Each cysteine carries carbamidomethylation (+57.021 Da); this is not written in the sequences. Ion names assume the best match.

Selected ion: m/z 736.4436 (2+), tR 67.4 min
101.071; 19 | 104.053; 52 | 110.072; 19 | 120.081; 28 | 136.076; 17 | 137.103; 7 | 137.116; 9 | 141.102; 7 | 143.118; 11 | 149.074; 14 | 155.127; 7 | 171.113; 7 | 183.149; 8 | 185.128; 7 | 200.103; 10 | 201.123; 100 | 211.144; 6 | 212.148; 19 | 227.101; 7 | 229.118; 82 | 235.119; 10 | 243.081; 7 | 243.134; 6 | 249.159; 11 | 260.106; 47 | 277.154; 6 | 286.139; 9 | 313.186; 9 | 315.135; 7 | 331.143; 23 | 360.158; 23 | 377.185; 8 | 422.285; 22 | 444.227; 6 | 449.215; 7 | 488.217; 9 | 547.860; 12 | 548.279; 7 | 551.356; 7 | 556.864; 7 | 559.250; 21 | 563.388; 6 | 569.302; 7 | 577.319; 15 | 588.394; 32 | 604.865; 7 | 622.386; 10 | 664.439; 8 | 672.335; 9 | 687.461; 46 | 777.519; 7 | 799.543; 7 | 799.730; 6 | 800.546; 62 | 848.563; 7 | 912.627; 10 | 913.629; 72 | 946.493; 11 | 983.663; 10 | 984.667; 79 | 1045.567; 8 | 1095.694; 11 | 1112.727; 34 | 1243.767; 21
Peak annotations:
y1: 155.127
y2: 212.148
y4: 422.285
y5: 588.394
y6: 687.461
y7: 800.546
y8: 913.629
y9: 984.667
y10: 1112.727
y10++: 556.864
y11: 1243.767
y11++: 622.386
b2: 229.118
b3: 360.158
b4: 488.217
b5: 559.250
b6: 672.335
y1-H2O: 137.116
y10-NH3: 1095.694
a2: 201.123
int LG-CO: 143.118
int LG: 171.113
int PL-CO: 183.149
int AL: 185.128
int QA: 200.103
int PL: 211.144
int MQ: 260.106
int QAL: 313.186
int MQA: 331.143
int IMQA: 444.227
imm Q: 101.071
imm M: 104.053
Rank 1: DIMQALLVR[+10.0083]PLGK[+8.0142] (secure, 99%)
Formula: C53[13C]12H116N12[15N]6O17S; Monoisotopic mass: 1470.8711 Da; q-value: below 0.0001; From protein: Telomeric repeat-binding factor 2 (TERF2, Q15554); Taxon: Homo sapiens; Observed mass: 1470.873 Da; Order taken from the database: D1-I2, P10-L11

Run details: The sample was obtained from Homo sapiens. Sample details: strain: HEK293T; material: nuclear extract pull-down; extract: mononucleosome pull-down, in-gel digest; bait: H2AK119ub1 mononucleosome and unmodified H2A mononucleosome mixed. Peptides were generated by digestion with trypsin. Instrument: Q Exactive; fragmentation: HCD.